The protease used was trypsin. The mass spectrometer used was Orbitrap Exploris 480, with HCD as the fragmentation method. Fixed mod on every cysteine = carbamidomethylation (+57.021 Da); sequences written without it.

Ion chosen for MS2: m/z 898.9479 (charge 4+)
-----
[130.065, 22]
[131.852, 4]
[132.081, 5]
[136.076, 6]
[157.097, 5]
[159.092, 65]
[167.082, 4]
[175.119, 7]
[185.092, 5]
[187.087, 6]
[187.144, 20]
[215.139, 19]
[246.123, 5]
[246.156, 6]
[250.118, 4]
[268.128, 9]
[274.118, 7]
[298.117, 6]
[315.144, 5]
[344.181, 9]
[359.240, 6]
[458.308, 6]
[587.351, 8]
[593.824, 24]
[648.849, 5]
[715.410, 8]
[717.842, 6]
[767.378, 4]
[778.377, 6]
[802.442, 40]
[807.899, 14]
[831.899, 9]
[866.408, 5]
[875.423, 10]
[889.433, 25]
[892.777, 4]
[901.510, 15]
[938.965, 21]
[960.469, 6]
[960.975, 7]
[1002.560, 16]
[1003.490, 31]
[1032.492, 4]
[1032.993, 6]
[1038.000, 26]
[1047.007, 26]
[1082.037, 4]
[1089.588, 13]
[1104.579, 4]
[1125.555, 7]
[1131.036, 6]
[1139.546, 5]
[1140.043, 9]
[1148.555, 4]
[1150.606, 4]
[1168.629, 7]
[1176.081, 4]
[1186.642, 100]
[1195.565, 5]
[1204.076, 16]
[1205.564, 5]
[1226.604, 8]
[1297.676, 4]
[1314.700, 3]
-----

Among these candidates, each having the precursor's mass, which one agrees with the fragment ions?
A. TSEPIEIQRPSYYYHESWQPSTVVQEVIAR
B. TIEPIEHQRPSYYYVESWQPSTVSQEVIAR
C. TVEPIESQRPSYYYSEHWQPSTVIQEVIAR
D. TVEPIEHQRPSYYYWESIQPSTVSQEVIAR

Candidate B, TIEPIEHQRPSYYYVESWQPSTVSQEVIAR.

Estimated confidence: confident, 99%
Interpreted peaks: y1 (175.12); y2 (246.16); y3 (359.24); y4 (458.31); y5 (587.35); y6 (715.41); y7 (802.44); y8 (901.51); y9 (1002.56); y10 (1089.59); y11 (1186.64); y11++ (593.82); y12 (1314.70); b2 (215.14); b3 (344.18); b9 (1104.58); b13++ (807.90); b14++ (889.43); b15++ (938.97); b16++ (1003.49); b17++ (1047.01); b18++ (1140.04); b19++ (1204.08); y11-H2O (1168.63); y12-NH3 (1297.68); y12-H2O++ (648.85); b17-H2O++ (1038.00); b18-H2O++ (1131.04); b19-NH3++ (1195.57); a2 (187.14); int(PS-CO) (157.10); int(PS-H2O) (167.08); int(PS) (185.09); int(SW-CO) (246.12); int(SW) (274.12); int(WQ) (315.14); immonium Y (136.08); immonium W (159.09)